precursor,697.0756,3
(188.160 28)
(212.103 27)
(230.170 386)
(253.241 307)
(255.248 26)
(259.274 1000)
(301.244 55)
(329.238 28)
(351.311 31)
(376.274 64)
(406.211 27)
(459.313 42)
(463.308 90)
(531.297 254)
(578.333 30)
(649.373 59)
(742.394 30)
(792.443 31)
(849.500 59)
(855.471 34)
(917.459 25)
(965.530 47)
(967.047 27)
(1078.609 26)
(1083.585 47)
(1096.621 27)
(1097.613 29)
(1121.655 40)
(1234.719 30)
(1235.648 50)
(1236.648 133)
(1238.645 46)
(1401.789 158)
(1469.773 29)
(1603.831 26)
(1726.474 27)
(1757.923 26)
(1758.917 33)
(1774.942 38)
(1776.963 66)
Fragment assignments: 230.170 is whole tag; 301.244 is a1; 329.238 is b1; 376.274 is y1; 463.308 is y2; 531.297 is b3; 578.333 is y3; 649.373 is y4; 742.394 is b5; 855.471 is b6; 1083.585 is b8; 1121.655 is y6
Candidate: (+229.16)-VSDPNILDK(+229.16)ADSK(+229.16)
Conf.: very strong, 99%
PTMs: a TMT 6/10/11-plex tag on the N-terminus, a TMT 6/10/11-plex tag on K9 and a TMT 6/10/11-plex tag on K13
Calculated mass: 2088.2035 Da
Bond coverage: 10 of 12
Protein's organism: Mytilus galloprovincialis
Order not shown by the fragments: S2-D3, P4-N5

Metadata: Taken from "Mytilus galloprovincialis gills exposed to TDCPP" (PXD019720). Species of origin: Mytilus galloprovincialis. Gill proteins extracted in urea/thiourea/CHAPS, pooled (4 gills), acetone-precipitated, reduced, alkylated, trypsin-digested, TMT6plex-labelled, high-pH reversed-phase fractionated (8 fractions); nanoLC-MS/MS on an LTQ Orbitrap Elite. The protease here was trypsin. The spectra were recorded on LTQ Orbitrap Elite.